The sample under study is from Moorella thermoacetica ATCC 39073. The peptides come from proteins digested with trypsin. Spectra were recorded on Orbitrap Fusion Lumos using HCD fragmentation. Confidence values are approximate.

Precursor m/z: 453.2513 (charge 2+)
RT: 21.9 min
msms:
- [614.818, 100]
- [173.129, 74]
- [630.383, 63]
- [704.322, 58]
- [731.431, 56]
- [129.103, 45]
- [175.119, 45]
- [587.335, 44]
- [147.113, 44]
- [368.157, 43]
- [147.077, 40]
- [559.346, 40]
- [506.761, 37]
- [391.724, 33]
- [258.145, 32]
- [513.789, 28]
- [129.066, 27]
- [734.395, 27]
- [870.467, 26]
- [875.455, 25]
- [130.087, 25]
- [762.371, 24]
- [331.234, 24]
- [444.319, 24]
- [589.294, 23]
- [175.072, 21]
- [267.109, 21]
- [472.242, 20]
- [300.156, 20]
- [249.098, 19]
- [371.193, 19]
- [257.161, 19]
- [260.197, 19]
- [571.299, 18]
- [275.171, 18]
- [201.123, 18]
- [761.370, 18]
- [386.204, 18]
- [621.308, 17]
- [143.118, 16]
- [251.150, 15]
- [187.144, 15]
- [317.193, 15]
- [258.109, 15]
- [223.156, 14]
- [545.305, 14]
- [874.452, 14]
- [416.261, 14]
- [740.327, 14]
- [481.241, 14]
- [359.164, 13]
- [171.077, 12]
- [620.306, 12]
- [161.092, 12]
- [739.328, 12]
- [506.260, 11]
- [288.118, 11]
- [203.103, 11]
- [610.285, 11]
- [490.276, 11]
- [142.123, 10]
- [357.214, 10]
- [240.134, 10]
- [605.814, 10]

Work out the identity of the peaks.
147.11 -> y1, 260.20 -> y2, 331.23 -> y3, 444.32 -> y4, 559.35 -> y5, 630.38 -> y6, 731.43 -> y7, 175.07 -> b2, 129.10 -> y1-H2O, 130.09 -> y1-NH3, 357.21 -> y7-H2O(2+), 258.11 -> b3-H2O, 147.08 -> a2, 288.12 -> int TAD, 300.16 -> int ADI, 371.19 -> int ADIA

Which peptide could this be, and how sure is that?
{"SSTADIAIK": "99%"}